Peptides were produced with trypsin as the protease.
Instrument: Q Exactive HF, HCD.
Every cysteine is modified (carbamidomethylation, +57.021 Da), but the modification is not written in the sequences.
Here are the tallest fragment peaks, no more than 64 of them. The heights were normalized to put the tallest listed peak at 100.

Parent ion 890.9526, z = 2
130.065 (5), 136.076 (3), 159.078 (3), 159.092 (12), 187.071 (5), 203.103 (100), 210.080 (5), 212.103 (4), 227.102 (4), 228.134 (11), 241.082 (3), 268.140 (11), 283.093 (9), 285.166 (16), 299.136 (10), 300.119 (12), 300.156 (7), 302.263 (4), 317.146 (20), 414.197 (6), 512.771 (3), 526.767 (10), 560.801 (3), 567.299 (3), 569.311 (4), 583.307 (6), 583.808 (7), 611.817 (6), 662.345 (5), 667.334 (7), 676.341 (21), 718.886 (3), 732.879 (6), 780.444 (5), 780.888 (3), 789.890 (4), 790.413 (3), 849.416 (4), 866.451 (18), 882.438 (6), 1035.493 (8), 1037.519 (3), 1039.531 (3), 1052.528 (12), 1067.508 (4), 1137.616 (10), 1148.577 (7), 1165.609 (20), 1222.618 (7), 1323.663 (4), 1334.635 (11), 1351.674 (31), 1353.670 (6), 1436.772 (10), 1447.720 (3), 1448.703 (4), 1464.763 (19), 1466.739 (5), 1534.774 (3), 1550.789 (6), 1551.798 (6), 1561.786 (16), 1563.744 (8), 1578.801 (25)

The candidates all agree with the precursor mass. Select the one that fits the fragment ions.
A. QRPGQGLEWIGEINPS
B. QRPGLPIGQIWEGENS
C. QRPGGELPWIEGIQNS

A = QRPGQGLEWIGEINPS. Matched b and y ions stand at 16 for A, 2 for B and 2 for C.

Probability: 0.99
Matched peaks:
203.103	y2+
1351.674	b12+
1578.801	b14+
676.341	b12++
317.146	y3+
1165.609	b10+
1464.763	b13+
866.451	b8+
1561.786	b14-NH3+
285.166	b2+
1052.528	b9+
159.092	imm W
300.119	y3-NH3+
228.134	internal IN
1334.635	b12-NH3+
268.140	b2-NH3+
526.767	b9++
1137.616	a10+
1436.772	a13+
299.136	y3-H2O+
1035.493	b9-NH3+
1222.618	b11+
300.156	internal GLE
583.808	b10++ M+1
1148.577	b10-NH3+
667.334	b12-H2O++
583.307	b10++
882.438	parent-NH3++
611.817	b11++
732.879	b13++
414.197	internal GEIN
187.071	internal GE
212.103	internal NP
849.416	b8-NH3+
159.078	internal GE-CO
1447.720	b13-NH3+
567.299	b5+